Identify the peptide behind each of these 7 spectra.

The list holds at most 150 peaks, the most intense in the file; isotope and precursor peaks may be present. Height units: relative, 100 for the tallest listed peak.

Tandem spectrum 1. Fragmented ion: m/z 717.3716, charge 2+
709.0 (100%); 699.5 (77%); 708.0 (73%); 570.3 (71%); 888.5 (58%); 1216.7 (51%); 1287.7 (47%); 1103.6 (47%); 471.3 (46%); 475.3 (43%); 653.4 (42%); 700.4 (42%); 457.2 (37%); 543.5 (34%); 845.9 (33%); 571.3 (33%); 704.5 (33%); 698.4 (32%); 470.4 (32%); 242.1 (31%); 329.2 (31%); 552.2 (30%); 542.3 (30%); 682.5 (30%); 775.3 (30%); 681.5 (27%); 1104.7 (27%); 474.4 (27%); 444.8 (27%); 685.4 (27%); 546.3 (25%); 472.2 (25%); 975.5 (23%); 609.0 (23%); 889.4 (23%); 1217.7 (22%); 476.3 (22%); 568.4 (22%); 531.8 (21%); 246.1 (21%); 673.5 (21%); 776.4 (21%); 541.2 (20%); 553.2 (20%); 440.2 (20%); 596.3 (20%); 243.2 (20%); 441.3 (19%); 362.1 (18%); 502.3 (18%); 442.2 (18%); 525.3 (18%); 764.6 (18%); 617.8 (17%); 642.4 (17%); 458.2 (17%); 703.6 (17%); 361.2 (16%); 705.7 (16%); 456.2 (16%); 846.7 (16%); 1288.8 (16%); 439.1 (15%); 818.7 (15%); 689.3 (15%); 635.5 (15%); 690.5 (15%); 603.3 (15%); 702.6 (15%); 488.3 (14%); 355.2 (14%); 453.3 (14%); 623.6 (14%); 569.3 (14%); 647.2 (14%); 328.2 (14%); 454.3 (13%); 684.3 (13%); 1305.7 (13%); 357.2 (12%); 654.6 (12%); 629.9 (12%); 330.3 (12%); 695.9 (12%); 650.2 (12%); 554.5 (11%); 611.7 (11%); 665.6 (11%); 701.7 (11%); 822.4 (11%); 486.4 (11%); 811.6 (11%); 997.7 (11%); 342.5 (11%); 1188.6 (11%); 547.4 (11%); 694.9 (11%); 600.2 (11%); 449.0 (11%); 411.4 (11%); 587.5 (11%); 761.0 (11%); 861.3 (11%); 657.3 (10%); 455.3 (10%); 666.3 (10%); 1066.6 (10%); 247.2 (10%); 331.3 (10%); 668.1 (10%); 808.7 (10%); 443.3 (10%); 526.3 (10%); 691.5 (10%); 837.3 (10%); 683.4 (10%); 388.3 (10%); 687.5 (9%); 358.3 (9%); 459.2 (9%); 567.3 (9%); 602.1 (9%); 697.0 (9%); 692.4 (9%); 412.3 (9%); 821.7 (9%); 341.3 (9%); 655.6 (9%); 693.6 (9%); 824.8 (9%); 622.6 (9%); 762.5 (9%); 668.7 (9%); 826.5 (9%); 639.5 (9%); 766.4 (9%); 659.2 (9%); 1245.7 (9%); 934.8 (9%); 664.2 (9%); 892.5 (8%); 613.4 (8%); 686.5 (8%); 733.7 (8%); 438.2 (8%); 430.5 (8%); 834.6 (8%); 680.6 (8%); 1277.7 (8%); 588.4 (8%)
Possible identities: {"RQVC[Carbamidomethyl]C[Carbamidomethyl]ALSQIAK": "almost certain, 98%"}
Intensity explained: 16%
Ions assigned: 331.3 (y3); 546.3 (y5); 1277.7 (y11); 704.5 (b5); 775.3 (b6); 888.5 (b7); 975.5 (b8); 1103.6 (b9); 1216.7 (b10); 1287.7 (b11); 547.4 (y5 iso1); 705.7 (b5 iso1); 889.4 (b7 iso1); 1104.7 (b9 iso1); 1217.7 (b10 iso1); 1288.8 (b11 iso1)

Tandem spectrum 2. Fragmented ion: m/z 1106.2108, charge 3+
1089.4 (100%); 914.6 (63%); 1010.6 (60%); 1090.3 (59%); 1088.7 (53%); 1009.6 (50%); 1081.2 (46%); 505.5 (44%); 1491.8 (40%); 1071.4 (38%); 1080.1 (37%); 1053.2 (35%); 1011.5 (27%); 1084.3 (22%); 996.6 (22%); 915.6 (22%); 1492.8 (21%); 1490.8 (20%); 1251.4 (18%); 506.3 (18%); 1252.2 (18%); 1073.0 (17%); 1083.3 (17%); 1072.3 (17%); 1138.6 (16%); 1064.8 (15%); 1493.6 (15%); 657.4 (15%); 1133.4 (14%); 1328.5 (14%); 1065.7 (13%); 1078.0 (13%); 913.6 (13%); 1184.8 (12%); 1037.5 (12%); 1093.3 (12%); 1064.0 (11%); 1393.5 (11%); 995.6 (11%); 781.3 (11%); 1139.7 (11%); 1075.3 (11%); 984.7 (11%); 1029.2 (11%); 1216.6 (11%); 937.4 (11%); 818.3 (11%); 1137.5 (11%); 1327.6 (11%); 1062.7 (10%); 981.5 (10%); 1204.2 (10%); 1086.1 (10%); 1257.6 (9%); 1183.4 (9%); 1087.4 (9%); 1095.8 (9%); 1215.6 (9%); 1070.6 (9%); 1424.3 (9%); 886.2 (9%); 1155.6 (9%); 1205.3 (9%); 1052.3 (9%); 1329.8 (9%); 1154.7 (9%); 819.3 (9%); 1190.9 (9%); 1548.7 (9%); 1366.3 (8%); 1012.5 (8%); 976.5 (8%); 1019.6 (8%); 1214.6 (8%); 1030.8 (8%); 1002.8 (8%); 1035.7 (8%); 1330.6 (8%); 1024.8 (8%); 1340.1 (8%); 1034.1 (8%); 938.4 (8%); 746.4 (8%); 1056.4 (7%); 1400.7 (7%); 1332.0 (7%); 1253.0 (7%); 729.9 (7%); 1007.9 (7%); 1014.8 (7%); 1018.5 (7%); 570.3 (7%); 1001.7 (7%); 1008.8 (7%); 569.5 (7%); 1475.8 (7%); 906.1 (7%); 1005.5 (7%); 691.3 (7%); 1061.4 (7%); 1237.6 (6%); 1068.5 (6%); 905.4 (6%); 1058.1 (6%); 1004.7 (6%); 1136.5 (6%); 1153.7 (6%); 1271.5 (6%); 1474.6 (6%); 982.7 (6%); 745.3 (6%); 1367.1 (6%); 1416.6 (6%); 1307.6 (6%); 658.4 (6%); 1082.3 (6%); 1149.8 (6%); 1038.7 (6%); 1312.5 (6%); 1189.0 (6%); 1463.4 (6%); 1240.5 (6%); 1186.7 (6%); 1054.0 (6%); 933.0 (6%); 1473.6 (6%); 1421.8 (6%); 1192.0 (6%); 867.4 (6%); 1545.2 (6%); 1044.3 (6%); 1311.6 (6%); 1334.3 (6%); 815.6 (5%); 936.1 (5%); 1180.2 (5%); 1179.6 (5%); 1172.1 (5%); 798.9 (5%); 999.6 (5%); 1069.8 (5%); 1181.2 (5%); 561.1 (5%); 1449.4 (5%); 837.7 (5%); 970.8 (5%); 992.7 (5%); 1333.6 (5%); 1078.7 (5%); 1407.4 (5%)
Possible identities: {"VLFALDDYNYLYGPTDYGVQPPSASPLQGR": "highly likely, 90%"}
Intensity explained: 12%
Protein: Small ribosomal subunit protein mS29 (CHLRE_03g176700v5, A0A2K3DXG4)
Protein positions: 329-358
Ions assigned: 570.3 (y5); 657.4 (y6); 1009.6 (y10); 505.5 (y10^2); 1137.5 (y11); 995.6 (y19^2); 1052.3 (y20^2); 1190.9 (y22^2); 937.4 (b8); 1214.6 (b10); 1327.6 (b11); 1490.8 (b12); 1154.7 (b20^2); 658.4 (y6 iso1); 938.4 (b8 iso1)

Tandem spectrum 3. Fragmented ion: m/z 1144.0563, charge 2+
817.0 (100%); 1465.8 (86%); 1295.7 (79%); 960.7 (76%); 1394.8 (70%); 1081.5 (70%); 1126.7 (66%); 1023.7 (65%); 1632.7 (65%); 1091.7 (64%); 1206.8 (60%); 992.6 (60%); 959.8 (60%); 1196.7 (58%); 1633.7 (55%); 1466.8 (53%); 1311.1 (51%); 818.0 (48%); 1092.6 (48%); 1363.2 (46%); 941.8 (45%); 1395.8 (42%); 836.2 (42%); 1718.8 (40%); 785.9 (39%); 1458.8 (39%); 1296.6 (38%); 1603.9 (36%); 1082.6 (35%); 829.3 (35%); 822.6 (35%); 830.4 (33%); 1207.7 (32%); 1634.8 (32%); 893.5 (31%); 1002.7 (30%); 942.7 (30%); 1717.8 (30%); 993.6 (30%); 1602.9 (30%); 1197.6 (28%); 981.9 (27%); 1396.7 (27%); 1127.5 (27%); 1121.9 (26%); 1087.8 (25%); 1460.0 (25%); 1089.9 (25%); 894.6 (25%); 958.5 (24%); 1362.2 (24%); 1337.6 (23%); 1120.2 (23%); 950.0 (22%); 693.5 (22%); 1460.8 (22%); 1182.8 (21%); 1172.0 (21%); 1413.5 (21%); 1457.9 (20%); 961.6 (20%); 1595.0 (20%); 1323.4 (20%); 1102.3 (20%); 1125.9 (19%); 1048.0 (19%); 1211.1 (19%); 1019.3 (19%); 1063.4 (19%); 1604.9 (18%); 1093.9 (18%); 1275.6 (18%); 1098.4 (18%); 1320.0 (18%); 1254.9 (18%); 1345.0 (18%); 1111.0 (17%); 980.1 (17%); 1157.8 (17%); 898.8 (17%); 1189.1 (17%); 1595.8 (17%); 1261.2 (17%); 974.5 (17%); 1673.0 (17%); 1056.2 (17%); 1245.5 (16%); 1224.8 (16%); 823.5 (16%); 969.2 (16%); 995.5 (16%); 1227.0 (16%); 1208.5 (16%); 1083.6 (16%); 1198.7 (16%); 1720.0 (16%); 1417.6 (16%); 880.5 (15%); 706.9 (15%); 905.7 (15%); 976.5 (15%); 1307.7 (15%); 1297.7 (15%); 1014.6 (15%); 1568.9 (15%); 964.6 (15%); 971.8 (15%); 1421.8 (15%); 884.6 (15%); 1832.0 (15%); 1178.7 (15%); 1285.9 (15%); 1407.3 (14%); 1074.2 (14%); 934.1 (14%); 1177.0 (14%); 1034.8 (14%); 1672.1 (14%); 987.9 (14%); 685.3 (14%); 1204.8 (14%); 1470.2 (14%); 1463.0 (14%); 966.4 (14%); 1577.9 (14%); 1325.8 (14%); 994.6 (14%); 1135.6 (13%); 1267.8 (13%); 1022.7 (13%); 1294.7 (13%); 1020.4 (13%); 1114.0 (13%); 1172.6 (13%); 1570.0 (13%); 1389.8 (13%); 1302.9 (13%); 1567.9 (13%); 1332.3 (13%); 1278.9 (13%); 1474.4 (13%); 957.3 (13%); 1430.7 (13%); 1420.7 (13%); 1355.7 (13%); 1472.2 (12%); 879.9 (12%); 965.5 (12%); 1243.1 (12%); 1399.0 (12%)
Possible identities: {"LQSQIDHAVVDMQEYTANPK": "almost certain, 99%"}
Intensity explained: 31%
Protein: Uncharacterized protein (CHLRE_16g679164v5, A8JBC2)
Protein positions: 242-261
Ions assigned: 693.5 (y6); 1081.5 (y9); 1196.7 (y10); 1295.7 (y11); 1394.8 (y12); 1465.8 (y13); 1602.9 (y14); 1717.8 (y15); 1023.7 (y18^2); 1087.8 (y19^2); 893.5 (b8); 992.6 (b9); 1091.7 (b10); 1206.8 (b11); 964.6 (a9); 822.6 (y7 or b7); 993.6 (b9 iso1); 1082.6 (y9 iso1); 1092.6 (b10 iso1); 1197.6 (y10 iso1); 1207.7 (b11 iso1); 1296.6 (y11 iso1); 1395.8 (y12 iso1); 1466.8 (y13 iso1); 1603.9 (y14 iso1); 1718.8 (y15 iso1)

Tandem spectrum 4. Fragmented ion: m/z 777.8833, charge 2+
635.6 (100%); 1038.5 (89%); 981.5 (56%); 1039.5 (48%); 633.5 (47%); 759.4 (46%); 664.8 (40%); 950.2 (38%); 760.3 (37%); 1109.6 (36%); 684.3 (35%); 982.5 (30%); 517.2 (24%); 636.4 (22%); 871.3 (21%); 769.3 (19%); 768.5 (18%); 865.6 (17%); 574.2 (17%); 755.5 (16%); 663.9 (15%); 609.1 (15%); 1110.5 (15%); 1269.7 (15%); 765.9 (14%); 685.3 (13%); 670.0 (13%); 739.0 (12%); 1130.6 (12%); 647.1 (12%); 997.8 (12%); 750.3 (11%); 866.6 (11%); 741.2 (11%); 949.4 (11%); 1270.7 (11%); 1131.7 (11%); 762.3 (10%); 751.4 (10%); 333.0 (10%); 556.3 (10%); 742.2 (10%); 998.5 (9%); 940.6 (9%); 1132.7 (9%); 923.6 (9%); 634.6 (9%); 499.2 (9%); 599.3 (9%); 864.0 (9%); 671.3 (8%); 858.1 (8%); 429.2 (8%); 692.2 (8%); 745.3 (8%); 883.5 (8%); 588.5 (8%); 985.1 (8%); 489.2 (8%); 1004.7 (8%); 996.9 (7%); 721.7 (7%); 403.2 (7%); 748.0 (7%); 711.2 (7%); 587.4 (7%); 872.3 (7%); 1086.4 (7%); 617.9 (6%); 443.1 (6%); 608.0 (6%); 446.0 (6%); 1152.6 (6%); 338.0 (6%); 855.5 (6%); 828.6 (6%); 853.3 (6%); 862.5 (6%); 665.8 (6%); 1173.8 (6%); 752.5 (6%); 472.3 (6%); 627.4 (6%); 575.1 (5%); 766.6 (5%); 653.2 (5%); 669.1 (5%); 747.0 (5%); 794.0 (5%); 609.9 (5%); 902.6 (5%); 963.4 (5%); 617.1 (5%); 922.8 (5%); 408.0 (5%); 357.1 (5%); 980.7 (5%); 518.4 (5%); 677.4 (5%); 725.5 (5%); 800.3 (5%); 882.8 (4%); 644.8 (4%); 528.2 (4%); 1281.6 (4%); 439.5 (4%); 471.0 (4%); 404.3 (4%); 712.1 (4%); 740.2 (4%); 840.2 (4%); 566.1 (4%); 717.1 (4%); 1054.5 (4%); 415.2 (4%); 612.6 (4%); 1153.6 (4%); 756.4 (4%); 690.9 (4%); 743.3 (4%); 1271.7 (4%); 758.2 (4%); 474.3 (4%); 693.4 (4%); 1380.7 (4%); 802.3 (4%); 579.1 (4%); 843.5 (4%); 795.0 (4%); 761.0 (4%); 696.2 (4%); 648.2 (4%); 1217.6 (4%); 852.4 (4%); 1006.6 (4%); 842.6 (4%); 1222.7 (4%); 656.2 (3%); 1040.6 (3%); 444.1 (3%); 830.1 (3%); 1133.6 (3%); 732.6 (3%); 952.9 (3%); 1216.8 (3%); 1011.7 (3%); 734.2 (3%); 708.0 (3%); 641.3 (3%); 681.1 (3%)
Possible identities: {"GC[Carbamidomethyl]DLAGPEAPLAEVR": "almost certain, 99%"}
Intensity explained: 32%
Protein: Potassium channel tetramerisation-type BTB domain-containing protein (CHLRE_16g679876v5, A0A2K3CU14)
Protein positions: 168-182
Ions assigned: 403.2 (y3); 474.3 (y4); 587.4 (y5); 684.3 (y6); 755.5 (y7); 981.5 (y9); 1038.5 (y10); 1109.6 (y11); 1222.7 (y12); 333.0 (b3); 517.2 (b5); 574.2 (b6); 671.3 (b7); 800.3 (b8); 871.3 (b9); 1152.6 (b12); 1281.6 (b13); 1380.7 (b14); 499.2 (b5-H2O); 556.3 (b6-H2O); 853.3 (b9-H2O); 489.2 (a5); 518.4 (b5 iso1); 575.1 (b6 iso1); 685.3 (y6 iso1); 756.4 (y7 iso1); 872.3 (b9 iso1); 982.5 (y9 iso1); 1039.5 (y10 iso1); 1110.5 (y11 iso1); 1153.6 (b12 iso1)

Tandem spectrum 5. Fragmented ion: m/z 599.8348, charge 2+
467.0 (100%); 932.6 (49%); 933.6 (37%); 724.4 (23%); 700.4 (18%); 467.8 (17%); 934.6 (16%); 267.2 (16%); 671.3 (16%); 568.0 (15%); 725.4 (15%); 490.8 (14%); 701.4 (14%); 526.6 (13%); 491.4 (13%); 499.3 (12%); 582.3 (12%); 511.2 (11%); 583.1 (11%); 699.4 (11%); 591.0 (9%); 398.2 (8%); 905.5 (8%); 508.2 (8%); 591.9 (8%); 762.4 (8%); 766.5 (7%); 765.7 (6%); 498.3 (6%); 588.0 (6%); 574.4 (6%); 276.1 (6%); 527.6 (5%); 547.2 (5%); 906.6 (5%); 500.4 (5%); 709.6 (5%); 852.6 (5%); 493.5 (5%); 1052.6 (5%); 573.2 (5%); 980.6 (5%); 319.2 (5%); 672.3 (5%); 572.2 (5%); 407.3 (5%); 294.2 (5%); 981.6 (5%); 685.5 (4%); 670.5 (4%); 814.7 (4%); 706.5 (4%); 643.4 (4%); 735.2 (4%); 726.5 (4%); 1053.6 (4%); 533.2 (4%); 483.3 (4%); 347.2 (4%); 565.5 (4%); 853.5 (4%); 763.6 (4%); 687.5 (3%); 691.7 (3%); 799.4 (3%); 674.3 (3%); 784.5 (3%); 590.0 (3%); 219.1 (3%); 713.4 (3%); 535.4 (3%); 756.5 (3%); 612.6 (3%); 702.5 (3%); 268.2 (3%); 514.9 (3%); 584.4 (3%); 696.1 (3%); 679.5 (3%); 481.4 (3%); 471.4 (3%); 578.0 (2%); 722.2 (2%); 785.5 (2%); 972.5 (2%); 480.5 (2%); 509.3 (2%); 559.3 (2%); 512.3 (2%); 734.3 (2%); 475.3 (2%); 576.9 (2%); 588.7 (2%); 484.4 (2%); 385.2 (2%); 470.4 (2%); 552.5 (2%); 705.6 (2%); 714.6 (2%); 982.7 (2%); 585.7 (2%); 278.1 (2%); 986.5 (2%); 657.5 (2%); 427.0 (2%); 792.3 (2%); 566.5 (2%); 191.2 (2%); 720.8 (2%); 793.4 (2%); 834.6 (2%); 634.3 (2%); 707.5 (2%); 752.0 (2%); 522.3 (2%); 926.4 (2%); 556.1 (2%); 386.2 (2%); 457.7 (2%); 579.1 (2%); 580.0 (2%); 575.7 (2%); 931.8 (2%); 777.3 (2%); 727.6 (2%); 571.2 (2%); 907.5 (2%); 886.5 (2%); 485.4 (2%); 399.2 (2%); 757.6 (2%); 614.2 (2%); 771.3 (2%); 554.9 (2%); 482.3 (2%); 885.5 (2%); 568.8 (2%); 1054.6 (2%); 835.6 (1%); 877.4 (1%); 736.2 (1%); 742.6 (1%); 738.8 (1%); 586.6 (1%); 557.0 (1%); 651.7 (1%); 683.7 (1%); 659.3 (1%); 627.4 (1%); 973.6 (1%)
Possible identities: {"FAGAKPGYIFK": "highly likely, 90%"}
Intensity explained: 14%
Protein: Beta-catenin-like protein 1 N-terminal domain-containing protein (CHLRE_02g093300v5, A0A2K3E1E8)
Protein positions: 33-43
Ions assigned: 294.2 (y2); 407.3 (y3); 724.4 (y6); 852.6 (y7); 980.6 (y9); 490.8 (y9^2); 219.1 (b2); 347.2 (b4); 475.3 (b5); 572.2 (b6); 905.5 (b9); 1052.6 (b10); 319.2 (a4); 526.6 (y10^2 or b10^2); 591.0 (precursor-H2O^2); 853.5 (y7 iso1); 1053.6 (b10 iso1)

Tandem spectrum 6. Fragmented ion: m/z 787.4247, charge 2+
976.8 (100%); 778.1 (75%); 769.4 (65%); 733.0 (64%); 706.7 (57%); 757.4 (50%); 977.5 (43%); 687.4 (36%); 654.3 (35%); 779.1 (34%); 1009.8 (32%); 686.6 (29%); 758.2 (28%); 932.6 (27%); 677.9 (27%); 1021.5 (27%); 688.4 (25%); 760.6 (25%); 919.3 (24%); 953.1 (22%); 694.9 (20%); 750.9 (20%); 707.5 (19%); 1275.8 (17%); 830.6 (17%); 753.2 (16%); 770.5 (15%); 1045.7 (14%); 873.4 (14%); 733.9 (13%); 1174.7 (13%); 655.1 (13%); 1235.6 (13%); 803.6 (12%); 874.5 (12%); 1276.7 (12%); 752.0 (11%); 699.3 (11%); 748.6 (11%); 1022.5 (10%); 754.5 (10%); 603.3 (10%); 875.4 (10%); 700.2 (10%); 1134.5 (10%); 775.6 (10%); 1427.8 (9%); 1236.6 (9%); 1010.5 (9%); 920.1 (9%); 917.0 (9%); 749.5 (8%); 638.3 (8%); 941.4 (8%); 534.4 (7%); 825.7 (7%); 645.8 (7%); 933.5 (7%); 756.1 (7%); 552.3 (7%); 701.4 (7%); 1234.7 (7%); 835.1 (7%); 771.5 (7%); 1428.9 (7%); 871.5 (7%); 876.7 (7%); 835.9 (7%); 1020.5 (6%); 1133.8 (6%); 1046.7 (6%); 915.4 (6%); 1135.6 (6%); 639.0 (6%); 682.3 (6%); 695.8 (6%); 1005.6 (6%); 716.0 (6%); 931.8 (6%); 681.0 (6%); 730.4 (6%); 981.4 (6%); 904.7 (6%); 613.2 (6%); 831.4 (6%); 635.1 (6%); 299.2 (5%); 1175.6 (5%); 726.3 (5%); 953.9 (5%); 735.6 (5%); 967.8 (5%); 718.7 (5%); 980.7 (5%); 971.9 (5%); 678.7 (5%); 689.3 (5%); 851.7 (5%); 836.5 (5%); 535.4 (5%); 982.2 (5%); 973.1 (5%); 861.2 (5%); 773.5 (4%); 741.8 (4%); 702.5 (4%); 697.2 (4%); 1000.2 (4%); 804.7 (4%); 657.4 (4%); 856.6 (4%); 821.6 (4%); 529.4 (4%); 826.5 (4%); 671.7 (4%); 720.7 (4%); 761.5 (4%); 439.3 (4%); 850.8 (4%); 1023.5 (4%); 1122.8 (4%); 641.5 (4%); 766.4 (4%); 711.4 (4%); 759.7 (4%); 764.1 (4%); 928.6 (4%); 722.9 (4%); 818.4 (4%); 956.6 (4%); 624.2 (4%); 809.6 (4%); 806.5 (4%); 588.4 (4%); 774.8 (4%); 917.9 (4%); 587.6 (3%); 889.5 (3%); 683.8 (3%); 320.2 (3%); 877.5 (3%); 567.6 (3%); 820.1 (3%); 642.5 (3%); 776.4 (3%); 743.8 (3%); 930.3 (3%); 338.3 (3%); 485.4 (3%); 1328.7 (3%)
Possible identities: {"NALTELEAETQKVK": "almost certain, 99%"}
Intensity explained: 16%
Protein: Proton pump-interactor 1 (CHLRE_03g194350v5, A0A2K3DYI3)
Protein positions: 214-227
Ions assigned: 603.3 (y5); 803.6 (y7); 932.6 (y8); 1045.7 (y9); 1174.7 (y10); 1275.8 (y11); 694.9 (y12^2); 299.2 (b3); 529.4 (b5); 1328.7 (b12); 1427.8 (b13); 485.4 (y4-NH3); 754.5 (b7-NH3); 778.1 (precursor-H2O^2); 804.7 (y7 iso1); 933.5 (y8 iso1); 1046.7 (y9 iso1); 1175.6 (y10 iso1); 1276.7 (y11 iso1); 1428.9 (b13 iso1)

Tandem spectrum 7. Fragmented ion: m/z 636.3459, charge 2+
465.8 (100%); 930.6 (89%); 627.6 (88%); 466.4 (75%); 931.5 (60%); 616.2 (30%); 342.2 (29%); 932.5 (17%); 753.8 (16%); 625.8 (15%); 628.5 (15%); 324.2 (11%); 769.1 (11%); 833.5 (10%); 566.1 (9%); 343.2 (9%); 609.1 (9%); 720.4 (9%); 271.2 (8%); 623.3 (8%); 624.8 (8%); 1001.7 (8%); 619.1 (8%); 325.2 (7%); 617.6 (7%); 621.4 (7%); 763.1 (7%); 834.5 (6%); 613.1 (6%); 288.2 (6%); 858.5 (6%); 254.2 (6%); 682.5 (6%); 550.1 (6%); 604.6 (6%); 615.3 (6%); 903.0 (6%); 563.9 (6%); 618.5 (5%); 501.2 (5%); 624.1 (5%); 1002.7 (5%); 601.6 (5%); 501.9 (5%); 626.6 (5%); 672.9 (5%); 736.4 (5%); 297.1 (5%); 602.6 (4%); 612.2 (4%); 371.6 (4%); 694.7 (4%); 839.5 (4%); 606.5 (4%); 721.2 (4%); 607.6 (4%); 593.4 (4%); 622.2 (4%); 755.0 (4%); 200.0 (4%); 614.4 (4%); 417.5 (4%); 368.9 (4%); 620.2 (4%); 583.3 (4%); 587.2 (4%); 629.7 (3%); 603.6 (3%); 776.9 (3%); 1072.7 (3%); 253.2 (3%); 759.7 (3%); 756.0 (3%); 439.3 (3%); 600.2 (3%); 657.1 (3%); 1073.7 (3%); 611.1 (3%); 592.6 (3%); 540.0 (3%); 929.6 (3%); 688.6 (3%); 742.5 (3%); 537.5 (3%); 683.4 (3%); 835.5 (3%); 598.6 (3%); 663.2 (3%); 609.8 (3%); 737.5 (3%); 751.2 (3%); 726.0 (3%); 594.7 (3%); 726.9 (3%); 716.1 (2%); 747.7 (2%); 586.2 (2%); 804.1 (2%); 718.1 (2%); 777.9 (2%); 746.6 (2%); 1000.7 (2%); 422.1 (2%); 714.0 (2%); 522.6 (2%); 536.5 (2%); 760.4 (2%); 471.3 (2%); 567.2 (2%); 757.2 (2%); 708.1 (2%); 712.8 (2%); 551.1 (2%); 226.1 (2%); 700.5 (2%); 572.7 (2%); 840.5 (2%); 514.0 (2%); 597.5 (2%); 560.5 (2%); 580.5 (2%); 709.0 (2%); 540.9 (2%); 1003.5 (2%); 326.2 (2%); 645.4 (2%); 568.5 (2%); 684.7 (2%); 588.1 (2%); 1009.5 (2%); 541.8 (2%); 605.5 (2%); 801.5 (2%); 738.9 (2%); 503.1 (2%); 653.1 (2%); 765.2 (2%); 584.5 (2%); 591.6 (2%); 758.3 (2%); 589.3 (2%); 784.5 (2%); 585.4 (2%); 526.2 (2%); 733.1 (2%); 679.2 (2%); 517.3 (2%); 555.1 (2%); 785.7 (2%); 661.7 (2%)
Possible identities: {"QAAAPPPPAQPAR": "almost certain, 99%"}
Intensity explained: 42%
Protein: V-SNARE coiled-coil homology domain-containing protein (CHLRE_12g558250v5, A0A2K3D5P0)
Protein positions: 1303-1315
Ions assigned: 471.3 (y4); 833.5 (y8); 930.6 (y9); 465.8 (y9^2); 1001.7 (y10); 1072.7 (y11); 271.2 (b3); 342.2 (b4); 439.3 (b5); 929.6 (b10); 253.2 (b3-H2O); 254.2 (b3-NH3); 324.2 (b4-H2O); 627.6 (precursor-H2O^2); 834.5 (y8 iso1); 931.5 (y9 iso1); 1002.7 (y10 iso1)

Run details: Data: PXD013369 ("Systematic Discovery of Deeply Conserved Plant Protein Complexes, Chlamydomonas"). The sample comes from Chlamydomonas reinhardtii. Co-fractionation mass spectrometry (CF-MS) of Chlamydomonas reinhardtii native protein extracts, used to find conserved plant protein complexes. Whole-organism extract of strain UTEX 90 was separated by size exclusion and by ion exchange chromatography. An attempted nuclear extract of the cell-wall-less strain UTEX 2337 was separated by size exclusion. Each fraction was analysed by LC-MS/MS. The enzyme used for digestion was trypsin. MS2 resolution: low (0.5 m/z tolerance).